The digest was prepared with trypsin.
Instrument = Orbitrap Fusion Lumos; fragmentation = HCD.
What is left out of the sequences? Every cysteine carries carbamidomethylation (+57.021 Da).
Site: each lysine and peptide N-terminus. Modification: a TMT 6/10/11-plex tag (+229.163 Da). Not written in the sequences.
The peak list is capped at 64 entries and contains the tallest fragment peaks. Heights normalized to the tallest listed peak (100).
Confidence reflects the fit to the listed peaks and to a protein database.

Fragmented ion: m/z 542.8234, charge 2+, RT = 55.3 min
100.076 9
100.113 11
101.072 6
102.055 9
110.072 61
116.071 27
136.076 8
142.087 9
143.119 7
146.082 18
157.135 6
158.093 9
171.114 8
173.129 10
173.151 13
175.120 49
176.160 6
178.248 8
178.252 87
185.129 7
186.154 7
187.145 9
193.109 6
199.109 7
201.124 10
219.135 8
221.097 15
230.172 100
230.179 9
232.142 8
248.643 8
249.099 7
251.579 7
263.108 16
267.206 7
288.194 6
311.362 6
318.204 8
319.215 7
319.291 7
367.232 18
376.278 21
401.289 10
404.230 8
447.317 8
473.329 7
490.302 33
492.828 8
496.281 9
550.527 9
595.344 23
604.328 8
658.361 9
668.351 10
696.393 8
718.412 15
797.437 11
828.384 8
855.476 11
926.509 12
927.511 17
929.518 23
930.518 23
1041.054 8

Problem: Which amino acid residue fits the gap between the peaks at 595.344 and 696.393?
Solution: Taking the difference yields 101.049, in agreement with threonine (T), residue mass 101.048.

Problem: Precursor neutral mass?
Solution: It comes to 1083.632 Da, via (m/z − 1.00728) × 2.

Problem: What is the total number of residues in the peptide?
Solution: It contains 7 residues.

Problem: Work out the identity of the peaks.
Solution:
  175.12 y1
  490.30 y4
  718.41 y6
  367.23 b1
  595.34 b3
  696.39 b4
  797.44 b5
  158.09 y1-NH3
  110.07 imm(H)
  230.17 intact tag

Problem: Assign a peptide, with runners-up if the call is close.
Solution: HLDTTIR [very likely, 95%]

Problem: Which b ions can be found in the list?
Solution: b1, b3, b4 and b5.

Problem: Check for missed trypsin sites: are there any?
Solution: No missed cleavages.

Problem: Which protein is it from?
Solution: Hydantoinase/oxoprolinase (Dhaf_2734, B8FWE8), residues 469 to 475.

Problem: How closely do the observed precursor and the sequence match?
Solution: The theoretical m/z is 542.8193, which gives an error of +7.6 ppm.